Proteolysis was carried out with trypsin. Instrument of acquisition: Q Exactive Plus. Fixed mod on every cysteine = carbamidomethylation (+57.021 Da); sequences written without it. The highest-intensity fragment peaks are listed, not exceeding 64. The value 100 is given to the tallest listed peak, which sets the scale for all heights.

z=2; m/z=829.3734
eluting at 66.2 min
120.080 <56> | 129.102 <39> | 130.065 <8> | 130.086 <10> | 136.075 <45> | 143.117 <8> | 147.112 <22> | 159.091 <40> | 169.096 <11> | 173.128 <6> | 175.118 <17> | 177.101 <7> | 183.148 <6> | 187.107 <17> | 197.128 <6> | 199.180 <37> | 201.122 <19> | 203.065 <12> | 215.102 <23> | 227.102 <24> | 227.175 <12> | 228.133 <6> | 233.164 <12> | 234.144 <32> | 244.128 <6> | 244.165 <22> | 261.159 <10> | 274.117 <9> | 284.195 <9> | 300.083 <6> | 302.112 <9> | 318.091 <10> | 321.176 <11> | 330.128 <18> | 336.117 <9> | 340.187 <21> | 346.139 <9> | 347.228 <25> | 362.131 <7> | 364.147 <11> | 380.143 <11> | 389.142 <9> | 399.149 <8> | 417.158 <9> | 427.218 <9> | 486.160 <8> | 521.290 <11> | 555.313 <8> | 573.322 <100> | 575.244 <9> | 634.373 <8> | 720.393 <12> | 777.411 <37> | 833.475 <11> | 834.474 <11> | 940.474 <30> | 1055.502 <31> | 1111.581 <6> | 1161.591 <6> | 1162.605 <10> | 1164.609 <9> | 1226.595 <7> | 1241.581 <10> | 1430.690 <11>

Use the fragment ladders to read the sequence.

Precursor: m/z 829.3734; charge: 2+; neutral mass: 1656.732 Da.

From the C-terminus, the y series, with water plus one proton (19.018) as its origin:
y1 147.112: +128.094 = K
y2 234.144: +87.032 = S
y3 347.228: +113.084 = L/I
y5 573.322: +226.094 = a mass that would fit E + P
y6 720.393: +147.071 = F
y7 777.411: +57.018 = G
y8 940.474: +163.063 = Y
y9 1055.502: +115.028 = D
y10 1241.581: +186.079 = W
Beyond the last y ion, up to the whole peptide (MH+): 416.16 = a gap (residues unknown)

Stepping through the b ions from the N-terminus, beginning from a proton (1.007):
b2 215.102: +214.095 = a mass that would fit D + V
b3 330.128: +115.026 = D
b4 417.158: +87.030 = S

The steps fix [214.095]DSWDYGF[226.094]LSK, where a mass stands for residues that they leave open. Read L as L or I.

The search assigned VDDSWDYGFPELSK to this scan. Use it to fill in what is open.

Gap 214.095 -> VD (214.095)
Gap 226.094 -> PE (226.095)
Total: 1656.731 Da calculated, 1656.732 Da from the precursor.

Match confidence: 0.99
Fragment ions: 147.11 [y1]; 234.14 [y2]; 347.23 [y3]; 573.32 [y5]; 720.39 [y6]; 777.41 [y7]; 940.47 [y8]; 1055.50 [y9]; 1241.58 [y10]; 215.10 [b2]; 330.13 [b3]; 417.16 [b4]; 129.10 [y1-18]; 130.09 [y1-17]; 555.31 [y5-18]; 399.15 [b4-18]; 187.11 [a2]; 173.13 [internal-LS-28]; 201.12 [internal-LS]; 203.07 [internal-DS]; 227.10 [internal-PE]; 274.12 [internal-SW]; 300.08 [internal-DDS-18]; 302.11 [internal-WD]; 318.09 [internal-DDS]; 336.12 [internal-DYG]; 340.19 [internal-PEL]; 389.14 [internal-DSW]; 427.22 [internal-PELS]; 120.08 [Imm-F]; 136.08 [Imm-Y]; 159.09 [Imm-W]
Apparently also in the isolation window: LLGFDNYAQLSLSSK (2+), giving 227.18 [b2]; 284.20 [b3]; 321.18 [y3]; 521.29 [y5]; 634.37 [y6]; 833.48 [y8]